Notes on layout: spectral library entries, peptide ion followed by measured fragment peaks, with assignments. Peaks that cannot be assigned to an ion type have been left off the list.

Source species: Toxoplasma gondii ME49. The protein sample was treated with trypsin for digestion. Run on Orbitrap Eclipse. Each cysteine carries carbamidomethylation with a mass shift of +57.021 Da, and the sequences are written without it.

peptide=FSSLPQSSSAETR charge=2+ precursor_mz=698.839
962.454 [100] y9,
304.129 [30] b3-18,
481.731 [28] y9(2+),
737.342 [16] y7,
120.080 [7] Imm-F,
322.139 [7] b3,
865.406 [7] y8,
1162.572 [6] y11,
276.166 [5] y2,
217.097 [5] b2-18,
226.119 [5] int. PQ,
235.108 [4] b2,
650.310 [4] y6,
473.221 [4] y9-17(2+),
207.112 [3] a2,
417.211 [3] b4-18,
944.442 [3] y9-18,
563.279 [3] y5,
1075.545 [2] y10,
848.377 [2] y8-17,
538.268 [2] y10(2+),
945.428 [2] y9-17,
1249.606 [2] y12,
424.201 [2] y8-18(2+),
476.249 [1] y4,
175.119 [1] y1,
198.123 [1] int. PQ-28
Conf.: secure

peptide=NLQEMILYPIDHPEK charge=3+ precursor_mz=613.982
835.431 [100] y7,
136.076 [59] Imm-Y,
200.140 [42] a2,
998.494 [31] y8,
418.220 [26] y7(2+),
1111.575 [21] y9,
373.209 [20] y3,
510.268 [20] y4,
463.232 [16] int. PIDH,
625.297 [15] y5,
738.380 [13] y6,
258.109 [13] int. QE,
616.278 [11] b5,
389.150 [10] int. QEM,
228.135 [9] b2,
729.363 [9] b6,
712.339 [9] b6-17,
492.258 [8] y4-18,
356.194 [7] b3,
817.421 [7] y7-18,
1225.657 [6] y10+i,
261.091 [6] int. EM,
502.234 [6] int. LQEM,
1224.658 [6] y10,
374.174 [5] int. EMI,
499.754 [5] y8(2+),
326.172 [5] int. PID,
825.416 [5] b7-17
Conf.: secure